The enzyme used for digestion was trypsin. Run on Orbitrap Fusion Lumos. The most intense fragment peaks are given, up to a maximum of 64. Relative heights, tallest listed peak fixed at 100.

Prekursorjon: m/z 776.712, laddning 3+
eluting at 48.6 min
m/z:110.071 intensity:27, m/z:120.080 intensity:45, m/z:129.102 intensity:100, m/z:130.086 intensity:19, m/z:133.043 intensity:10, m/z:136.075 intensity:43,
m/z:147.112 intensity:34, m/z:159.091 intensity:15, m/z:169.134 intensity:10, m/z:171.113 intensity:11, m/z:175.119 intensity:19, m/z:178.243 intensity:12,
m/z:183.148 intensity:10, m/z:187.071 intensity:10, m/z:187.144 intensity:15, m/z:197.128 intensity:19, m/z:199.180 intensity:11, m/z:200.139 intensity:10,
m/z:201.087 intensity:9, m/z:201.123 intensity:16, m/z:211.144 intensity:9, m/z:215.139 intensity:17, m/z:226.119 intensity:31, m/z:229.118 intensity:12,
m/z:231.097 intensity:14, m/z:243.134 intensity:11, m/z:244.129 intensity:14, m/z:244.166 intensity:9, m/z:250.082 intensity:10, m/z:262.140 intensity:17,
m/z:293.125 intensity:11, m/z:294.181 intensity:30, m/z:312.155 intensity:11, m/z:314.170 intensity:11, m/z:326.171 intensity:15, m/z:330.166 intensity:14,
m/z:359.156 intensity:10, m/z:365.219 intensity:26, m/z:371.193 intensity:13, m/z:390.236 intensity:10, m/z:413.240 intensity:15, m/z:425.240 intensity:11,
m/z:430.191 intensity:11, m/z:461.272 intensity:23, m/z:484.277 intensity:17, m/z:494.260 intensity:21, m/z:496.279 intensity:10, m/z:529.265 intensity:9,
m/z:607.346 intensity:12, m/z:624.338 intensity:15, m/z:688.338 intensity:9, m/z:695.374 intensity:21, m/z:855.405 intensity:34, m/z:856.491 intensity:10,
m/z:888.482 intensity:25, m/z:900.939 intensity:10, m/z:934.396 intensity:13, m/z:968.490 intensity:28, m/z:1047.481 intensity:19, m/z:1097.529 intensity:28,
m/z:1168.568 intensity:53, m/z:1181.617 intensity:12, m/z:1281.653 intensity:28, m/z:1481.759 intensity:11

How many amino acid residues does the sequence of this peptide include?
21 residues.

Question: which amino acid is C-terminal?
Lysine (K).

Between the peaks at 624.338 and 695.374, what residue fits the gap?
The gap amounts to 71.036; the matching residue is alanine (A) at residue mass 71.037.

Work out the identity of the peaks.
- 129.10: y1-H2O
- 130.09: y1-NH3
- 133.04: C(cam) immonium
- 136.08: Y immonium
- 147.11: y1
- 226.12: b2-H2O
- 244.13: b2
- 262.14: y2
- 314.17: LAE internal
- 359.16: b3
- 390.24: y3
- 430.19: b4
- 461.27: y4
- 529.27: b5
- 624.34: y5
- 695.37: y6
- 855.41: y7
- 934.40: b9
- 968.49: y8
- 1047.48: b10
- 1097.53: y9
- 1168.57: y10
- 1281.65: y11
- 1481.76: y13

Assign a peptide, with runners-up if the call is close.
DKDAVSAC[Carbamidomethyl]SLLAEIC[Carbamidomethyl]AYAKDK 99%

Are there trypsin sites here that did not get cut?
2 skipped, after K2 and K19.

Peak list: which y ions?
y1, y2, y3, y4, y5, y6, y7, y8, y9, y10, y11 and y13.